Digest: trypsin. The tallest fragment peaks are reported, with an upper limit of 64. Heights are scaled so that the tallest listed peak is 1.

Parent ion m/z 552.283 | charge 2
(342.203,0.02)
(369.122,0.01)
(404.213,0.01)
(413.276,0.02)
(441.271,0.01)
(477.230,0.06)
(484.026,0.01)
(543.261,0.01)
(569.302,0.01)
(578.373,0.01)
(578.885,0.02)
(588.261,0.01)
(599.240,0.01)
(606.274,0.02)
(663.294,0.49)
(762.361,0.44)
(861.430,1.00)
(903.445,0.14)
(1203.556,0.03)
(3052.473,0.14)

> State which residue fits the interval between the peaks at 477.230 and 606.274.
The observed gap, 129.044, agrees with the residue mass of glutamate (E), 129.043.

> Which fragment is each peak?
* 477.23 = y4
* 606.27 = y5 +E
* 663.29 = y6 +G
* 762.36 = y7 +V
* 861.43 = y8 +V
* 342.20 = b3 +LEV
* 441.27 = b4 +V
* 588.26 = y5-H2O
* 413.28 = a4

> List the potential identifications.
#1 LEVVGESQDK: confident, 99%

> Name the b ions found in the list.
b3 and b4.

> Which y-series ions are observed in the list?
y4, y5, y6, y7 and y8.

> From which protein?
DNA gyrase subunit B (gyrB, Q18C89), residues 153 to 162.